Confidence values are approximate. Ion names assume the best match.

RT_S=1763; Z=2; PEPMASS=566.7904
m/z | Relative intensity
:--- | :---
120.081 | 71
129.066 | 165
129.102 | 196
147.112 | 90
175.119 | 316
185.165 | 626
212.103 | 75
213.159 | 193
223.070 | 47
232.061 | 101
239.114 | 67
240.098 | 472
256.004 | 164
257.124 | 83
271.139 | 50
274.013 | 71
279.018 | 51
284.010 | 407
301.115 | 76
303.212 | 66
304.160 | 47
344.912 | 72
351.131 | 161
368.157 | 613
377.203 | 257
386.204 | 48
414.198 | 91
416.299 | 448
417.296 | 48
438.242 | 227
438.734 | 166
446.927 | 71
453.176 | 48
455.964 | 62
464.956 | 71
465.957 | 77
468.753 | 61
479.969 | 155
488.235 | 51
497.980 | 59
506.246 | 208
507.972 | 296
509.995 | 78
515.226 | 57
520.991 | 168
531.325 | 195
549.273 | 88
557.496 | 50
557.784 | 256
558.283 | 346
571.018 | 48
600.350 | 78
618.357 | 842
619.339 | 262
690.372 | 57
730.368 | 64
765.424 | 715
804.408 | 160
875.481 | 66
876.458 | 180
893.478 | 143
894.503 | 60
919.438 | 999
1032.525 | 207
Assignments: y1 +R at 175.119 | y2 +K at 303.212 | y3 +L at 416.299 | y4 +D at 531.325 | y5 +S at 618.357 | y6 +F at 765.424 | y7 +Q at 893.478 | b2 +(pyro)-QQ at 240.098 | b3 +Q at 368.157 | b4 +F at 515.226 | y5-H2O at 600.350 | y7-H2O at 875.481 | y7-NH3 at 876.458 | y7-H2O^2+ at 438.242 | y7-NH3^2+ at 438.734 | b2-NH3 at 223.070 | b3-NH3 at 351.131 | a2 at 212.103 | precursor-H2O^2+ at 557.784 | precursor-NH3^2+ at 558.283 | int. QQ at 257.124 | imm F at 120.081
Candidate: (pyro)-QQQFSDLKR (confidence 0.99)
Mods: cyclisation to pyroglutamate on the N-terminus | Chemical formula: C49H77N15O16 | Calculated mass: 1131.5673 Da | Precursor error: -0.9 ppm | Cleavages seen: 7 of 8 | Observed mass: 1131.566 Da | Order not shown by the fragments: Q1-Q2

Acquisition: The origin of the sample is Homo sapiens. Acquired with HCD fragmentation.